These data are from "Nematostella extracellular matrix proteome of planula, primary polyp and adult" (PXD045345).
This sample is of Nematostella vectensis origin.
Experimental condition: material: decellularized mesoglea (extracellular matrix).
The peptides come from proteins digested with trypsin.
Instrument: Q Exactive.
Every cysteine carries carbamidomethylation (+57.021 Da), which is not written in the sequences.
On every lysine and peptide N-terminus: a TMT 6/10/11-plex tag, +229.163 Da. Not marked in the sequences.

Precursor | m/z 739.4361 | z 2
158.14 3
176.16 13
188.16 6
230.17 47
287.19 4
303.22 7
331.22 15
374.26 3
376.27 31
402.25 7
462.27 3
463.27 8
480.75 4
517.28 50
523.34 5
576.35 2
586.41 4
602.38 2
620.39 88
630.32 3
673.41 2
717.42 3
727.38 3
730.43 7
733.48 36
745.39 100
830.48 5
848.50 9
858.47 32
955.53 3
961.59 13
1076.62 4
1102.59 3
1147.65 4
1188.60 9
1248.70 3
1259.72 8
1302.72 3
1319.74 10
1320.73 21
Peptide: TADIDIPFK
Est. probability: 99%
Modified residues: only the fixed ones
Elemental formula: C63[13C]8H114N12[15N]2O19
Explained intensity: 81%
Backbone bonds with an ion: 8 of 8
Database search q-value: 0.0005
Source protein: Uncharacterized protein (NEMVEDRAFT_v1g197457, A7RI46)
Location: 547-555
Taxon: Nematostella vectensis
Observed mass: 1476.858 Da
Order taken from the database: none
Peak assignments:
376.27  y1
523.34  y2
620.39  y3
733.48  y4
848.50  y5
961.59  y6
1076.62  y7
1147.65  y8
331.22  b1
402.25  b2
517.28  b3
745.39  b5
858.47  b6
955.53  b7
1102.59  b8
727.38  b5-H2O
303.22  a1
374.26  a2
830.48  a6
730.43  p-H2O²⁺
230.17  cleaved tag